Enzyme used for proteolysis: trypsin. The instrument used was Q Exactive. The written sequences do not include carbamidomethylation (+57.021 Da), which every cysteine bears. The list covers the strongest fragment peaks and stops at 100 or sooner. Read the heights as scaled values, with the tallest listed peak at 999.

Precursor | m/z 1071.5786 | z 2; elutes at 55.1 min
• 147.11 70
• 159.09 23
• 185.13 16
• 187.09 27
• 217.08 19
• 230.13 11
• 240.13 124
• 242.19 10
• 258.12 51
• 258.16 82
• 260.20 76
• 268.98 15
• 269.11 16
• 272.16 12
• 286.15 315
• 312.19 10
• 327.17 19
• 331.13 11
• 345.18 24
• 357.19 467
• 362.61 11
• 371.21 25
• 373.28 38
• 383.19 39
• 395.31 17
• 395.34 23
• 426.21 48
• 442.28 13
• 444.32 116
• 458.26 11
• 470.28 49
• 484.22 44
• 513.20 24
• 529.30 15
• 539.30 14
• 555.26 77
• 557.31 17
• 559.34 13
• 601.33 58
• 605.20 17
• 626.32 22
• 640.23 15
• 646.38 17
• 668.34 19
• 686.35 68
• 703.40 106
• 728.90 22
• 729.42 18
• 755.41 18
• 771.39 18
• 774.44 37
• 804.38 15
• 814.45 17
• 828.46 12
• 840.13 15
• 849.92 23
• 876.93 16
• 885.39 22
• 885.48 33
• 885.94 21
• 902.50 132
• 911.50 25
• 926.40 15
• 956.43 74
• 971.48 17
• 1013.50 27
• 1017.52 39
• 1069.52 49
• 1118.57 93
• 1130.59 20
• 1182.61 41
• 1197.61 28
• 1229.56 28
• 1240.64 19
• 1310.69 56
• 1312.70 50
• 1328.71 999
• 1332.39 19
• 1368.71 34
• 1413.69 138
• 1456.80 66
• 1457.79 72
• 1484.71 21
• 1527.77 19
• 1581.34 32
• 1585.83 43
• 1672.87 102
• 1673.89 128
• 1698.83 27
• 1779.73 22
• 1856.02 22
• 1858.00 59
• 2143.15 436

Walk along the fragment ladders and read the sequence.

The precursor sits at m/z 1071.5786 with charge 2+, so the neutral mass is 2141.143 Da.

y ladder, read from the C-terminal end, beginning with water plus a proton (19.018):
y1 147.11: +128.09 = K
y2 260.20: +113.09 = L/I
y3 373.28: +113.08 = L/I
y4 444.32: +71.04 = A
y5 559.34: +115.02 = D
y6 646.38: +87.04 = S
y7 703.40: +57.02 = G
y8 774.44: +71.04 = A
y9 902.50: +128.06 = Q
y10 1017.52: +115.02 = D
y11 1118.57: +101.05 = T
y13 1328.71: +210.14 = a gap that fits L/I + P (order open)
y14 1456.80: +128.09 = K
y15 1585.83: +129.03 = E
y16 1672.87: +87.04 = S
Difference between MH+ and the last y ion: 469.28 = an unresolved gap

b ladder as read from the N-terminus, with a proton (1.007) as the base:
b2 286.15: +285.14 = a gap that fits E + R, or V + W (order open)
b3 357.19: +71.04 = A
b4 470.28: +113.09 = L/I
b5 557.31: +87.03 = S
b6 686.35: +129.04 = E
b7 814.45: +128.10 = K
b8 911.50: +97.05 = P
b? 1240.64: +329.14 = an unresolved gap
b? 1368.71: +128.07 = Q
b? 1698.83: +330.12 = an unresolved gap

Joining the ladders at b 911.50 and y 1118.57: 113.09 = L/I

So far the sequence reads <285.14>ALSEKPLTDQAGSDALLK, with masses in place of the unread parts. Any L could be I.

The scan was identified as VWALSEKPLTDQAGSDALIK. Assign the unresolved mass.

285.14 = VW (calculated 285.148)
The peptide's calculated mass is 2141.137 Da.

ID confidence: 99%
Labelled peaks:
147.11  y1
159.09  immonium W
185.13  internal AL
217.08  internal SE
230.13  internal WA-CO
242.19  y2-H2O
258.12  internal WA
258.16  a2
260.20  y2
272.16  internal ALS
286.15  b2
312.19  internal PLT
327.17  internal SEK-H2O
331.13  internal AGSD
345.18  internal SEK
357.19  b3
371.21  internal WAL
373.28  y3
442.28  a4
444.32  y4
458.26  internal LSEK
470.28  b4
539.30  b5-H2O
557.31  b5
559.34  y5
646.38  y6
668.34  b6-H2O
686.35  b6
703.40  y7
728.90  y14++
774.44  y8
814.45  b7
849.92  b16++
876.93  b17-NH3++
885.48  y9-NH3
902.50  y9
911.50  b8
1017.52  y10
1118.57  y11
1240.64  b11
1310.69  y13-H2O
1328.71  y13
1368.71  b12
1456.80  y14
1585.83  y15
1672.87  y16
1673.89  y16 iso1
1698.83  b16